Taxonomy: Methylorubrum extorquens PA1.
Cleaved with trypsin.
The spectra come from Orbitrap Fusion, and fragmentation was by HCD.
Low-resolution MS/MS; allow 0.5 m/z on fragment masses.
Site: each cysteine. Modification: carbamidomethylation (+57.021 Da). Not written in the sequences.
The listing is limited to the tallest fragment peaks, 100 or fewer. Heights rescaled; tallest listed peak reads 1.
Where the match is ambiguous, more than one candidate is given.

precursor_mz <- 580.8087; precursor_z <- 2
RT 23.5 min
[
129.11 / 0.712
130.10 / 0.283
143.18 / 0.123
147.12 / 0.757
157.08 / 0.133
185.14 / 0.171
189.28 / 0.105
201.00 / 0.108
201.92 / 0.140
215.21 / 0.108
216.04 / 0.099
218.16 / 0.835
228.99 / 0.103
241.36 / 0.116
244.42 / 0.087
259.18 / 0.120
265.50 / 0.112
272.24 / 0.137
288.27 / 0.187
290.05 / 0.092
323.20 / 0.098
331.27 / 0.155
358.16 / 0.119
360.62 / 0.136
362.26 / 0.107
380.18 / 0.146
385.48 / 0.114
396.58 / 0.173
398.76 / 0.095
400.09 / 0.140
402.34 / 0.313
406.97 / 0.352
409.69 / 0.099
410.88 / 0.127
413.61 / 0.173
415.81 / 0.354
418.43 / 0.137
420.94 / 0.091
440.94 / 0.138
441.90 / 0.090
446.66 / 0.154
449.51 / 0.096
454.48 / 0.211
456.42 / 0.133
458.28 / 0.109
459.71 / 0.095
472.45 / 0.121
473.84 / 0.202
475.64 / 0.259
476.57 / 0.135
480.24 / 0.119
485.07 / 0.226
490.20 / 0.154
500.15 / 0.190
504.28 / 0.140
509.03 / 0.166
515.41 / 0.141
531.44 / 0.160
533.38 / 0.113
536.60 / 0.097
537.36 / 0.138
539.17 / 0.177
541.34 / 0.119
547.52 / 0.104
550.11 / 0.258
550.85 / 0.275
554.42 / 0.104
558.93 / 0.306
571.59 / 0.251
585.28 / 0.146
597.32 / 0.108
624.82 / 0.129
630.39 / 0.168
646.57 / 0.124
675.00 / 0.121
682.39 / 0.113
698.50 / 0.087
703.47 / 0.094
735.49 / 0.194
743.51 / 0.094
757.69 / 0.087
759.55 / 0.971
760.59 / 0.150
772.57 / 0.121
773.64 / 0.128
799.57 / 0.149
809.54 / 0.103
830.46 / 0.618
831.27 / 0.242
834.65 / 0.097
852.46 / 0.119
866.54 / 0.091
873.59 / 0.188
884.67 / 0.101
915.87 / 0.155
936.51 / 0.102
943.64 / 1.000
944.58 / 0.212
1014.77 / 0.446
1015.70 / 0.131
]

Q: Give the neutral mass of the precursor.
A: Result 1159.603 Da; calc: (m/z − 1.00728) × 2.

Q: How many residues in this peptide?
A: The peptide is 11 residues long.

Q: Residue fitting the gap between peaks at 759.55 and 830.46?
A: With a residue mass of 71.04, alanine (A) matches the gap of 70.91.

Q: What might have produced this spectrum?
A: MRAEAAEALAK (99%)

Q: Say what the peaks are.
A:
- 943.64: b9
- 759.55: b7
- 218.16: y2
- 147.12: y1
- 129.11: y1-H2O
- 830.46: b8
- 1014.77: b10
- 415.81: b8^2+
- 402.34: y4
- 831.27: b8 isotope
- 944.58: b9 isotope
- 873.59: y9
- 288.27: b2
- 630.39: b6
- 531.44: y5
- 331.27: y3 or a3
- 760.59: b7 isotope
- 1015.70: b10 isotope
- 541.34: b5-H2O

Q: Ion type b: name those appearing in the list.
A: b2, b6, b7, b8, b9 and b10.